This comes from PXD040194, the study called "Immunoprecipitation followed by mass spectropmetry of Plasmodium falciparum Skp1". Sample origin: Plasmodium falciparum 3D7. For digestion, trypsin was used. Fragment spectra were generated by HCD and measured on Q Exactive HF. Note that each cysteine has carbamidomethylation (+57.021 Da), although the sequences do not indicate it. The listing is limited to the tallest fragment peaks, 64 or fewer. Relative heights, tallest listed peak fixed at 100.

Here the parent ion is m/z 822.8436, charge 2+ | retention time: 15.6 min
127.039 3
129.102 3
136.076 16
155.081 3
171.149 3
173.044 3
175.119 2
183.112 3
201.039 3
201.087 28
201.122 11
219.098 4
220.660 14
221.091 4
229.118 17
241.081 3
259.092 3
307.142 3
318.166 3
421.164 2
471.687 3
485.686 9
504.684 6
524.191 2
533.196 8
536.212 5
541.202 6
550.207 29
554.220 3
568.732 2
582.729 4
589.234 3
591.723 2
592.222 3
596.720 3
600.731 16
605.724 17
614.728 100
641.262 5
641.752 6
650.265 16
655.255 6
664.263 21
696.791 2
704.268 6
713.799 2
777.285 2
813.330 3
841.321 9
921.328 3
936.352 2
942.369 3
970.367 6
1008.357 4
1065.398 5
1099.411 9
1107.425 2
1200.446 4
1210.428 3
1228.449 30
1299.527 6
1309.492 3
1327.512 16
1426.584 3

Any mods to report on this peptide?
The answer is no.

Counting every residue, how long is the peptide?
The peptide has 15 residues.

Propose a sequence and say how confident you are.
YGSGSHDHEEEVVEA (0.99)

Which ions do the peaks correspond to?
136.076 imm(Y); 201.087 y2-H2O; 201.122 int EV-CO; 219.098 y2; 221.091 b2; 229.118 int EV; 241.081 int EE-H2O; 259.092 int EE; 318.166 y3; 421.164 b8^2; 485.686 b9^2; 541.202 b10-H2O^2; 550.207 b10^2; 589.234 b6; 605.724 b11-H2O^2; 614.728 b11^2; 655.255 b12-H2O^2; 664.263 b12^2; 704.268 b7; 713.799 b13^2; 813.330 a8; 841.321 b8; 942.369 a9; 970.367 b9; 1099.411 b10; 1200.446 a11; 1210.428 b11-H2O; 1228.449 b11; 1299.527 a12; 1309.492 b12-H2O; 1327.512 b12; 1426.584 b13